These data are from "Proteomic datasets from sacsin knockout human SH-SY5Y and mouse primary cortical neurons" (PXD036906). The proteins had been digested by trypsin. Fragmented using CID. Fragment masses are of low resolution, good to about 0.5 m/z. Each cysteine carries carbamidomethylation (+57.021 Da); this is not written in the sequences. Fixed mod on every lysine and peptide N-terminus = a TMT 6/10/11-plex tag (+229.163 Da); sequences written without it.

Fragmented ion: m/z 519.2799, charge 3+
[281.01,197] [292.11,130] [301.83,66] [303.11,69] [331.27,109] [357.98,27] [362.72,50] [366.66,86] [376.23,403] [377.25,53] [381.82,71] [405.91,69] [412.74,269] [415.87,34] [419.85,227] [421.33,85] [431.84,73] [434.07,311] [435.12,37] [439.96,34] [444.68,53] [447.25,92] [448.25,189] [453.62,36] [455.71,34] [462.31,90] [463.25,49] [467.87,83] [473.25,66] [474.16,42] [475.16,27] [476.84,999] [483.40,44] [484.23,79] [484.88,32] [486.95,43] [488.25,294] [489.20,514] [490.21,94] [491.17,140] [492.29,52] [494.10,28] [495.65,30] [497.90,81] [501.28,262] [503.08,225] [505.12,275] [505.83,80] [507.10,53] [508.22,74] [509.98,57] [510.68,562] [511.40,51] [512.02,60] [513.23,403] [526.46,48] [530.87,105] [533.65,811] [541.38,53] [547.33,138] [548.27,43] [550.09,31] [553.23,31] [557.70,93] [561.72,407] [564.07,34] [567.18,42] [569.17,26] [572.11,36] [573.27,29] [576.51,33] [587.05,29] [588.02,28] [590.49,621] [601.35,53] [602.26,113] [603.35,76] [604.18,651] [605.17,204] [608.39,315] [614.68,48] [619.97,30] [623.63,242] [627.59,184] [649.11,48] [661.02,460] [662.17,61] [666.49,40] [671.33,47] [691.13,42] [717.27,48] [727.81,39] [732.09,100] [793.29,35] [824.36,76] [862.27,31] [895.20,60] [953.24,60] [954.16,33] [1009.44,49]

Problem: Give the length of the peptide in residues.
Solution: Length: 11 residues.

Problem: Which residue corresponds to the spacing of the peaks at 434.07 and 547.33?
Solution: A gap of 113.26 fits leucine or isoleucine (L/I), residue mass 113.08.

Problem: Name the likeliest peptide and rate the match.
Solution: VGFQYQGIMQR (confidence 99%)

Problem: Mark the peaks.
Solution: 303.11 y2, 366.66 y6^2, 412.74 b5^2, 434.07 y3, 435.12 y3 iso1, 448.25 y7^2, 467.87 b6-H2O^2, 476.84 b6^2, 505.12 b7^2 or a3, 513.23 precursor-H2O^3, 547.33 y4, 548.27 y4 iso1, 561.72 b8^2, 604.18 y5, 605.17 y5 iso1, 627.59 b9^2, 732.09 y6, 824.36 b5, 1009.44 b7